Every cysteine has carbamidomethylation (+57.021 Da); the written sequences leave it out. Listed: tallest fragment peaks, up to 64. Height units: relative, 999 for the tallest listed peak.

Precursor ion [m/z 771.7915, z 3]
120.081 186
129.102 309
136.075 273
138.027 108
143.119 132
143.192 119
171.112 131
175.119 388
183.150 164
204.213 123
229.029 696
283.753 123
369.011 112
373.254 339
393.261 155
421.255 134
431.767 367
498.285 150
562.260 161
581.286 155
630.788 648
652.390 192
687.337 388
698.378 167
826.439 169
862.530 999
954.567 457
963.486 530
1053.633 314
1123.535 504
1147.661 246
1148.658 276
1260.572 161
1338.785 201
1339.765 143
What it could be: {"KLAQTLGLEVLGDIPLHLNIR": "90%"}
Modified residues: none
Error: -2.3 ppm
Protein: Iron-sulfur cluster transfer protein NUBPL (NUBPL, Q8TB37)
Position in protein: 261-281
Observed mass: 2312.353 Da
Ions assigned:
120.081 186 ?
129.102 309 ?
136.075 273 ?
138.027 108 ?
143.119 132 ?
143.192 119 ?
171.112 131 ?
175.119 388 y1
183.150 164 ?
204.213 123 ?
229.029 696 ?
283.753 123 ?
369.011 112 ?
373.254 339 ?
393.261 155 ?
421.255 134 ?
431.767 367 y7++
498.285 150 ?
562.260 161 ?
581.286 155 ?
630.788 648 ?
652.390 192 y5
687.337 388 ?
698.378 167 ?
826.439 169 ?
862.530 999 y7
954.567 457 b9
963.486 530 ?
1053.633 314 b10
1123.535 504 ?
1147.661 246 y10
1148.658 276 y10 iso1
1260.572 161 ?
1338.785 201 ?
1339.765 143 ?

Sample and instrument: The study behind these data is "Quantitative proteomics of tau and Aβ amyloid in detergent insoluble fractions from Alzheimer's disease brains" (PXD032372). The sample was obtained from Homo sapiens. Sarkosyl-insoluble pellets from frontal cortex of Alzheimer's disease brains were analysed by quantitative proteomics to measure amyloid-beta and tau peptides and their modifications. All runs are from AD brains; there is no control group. Sample conditions: material: frontal cortex; clinical group: Alzheimer's disease. Digestion: trypsin. The measurements used Orbitrap Eclipse as the mass spectrometer and HCD for fragmentation.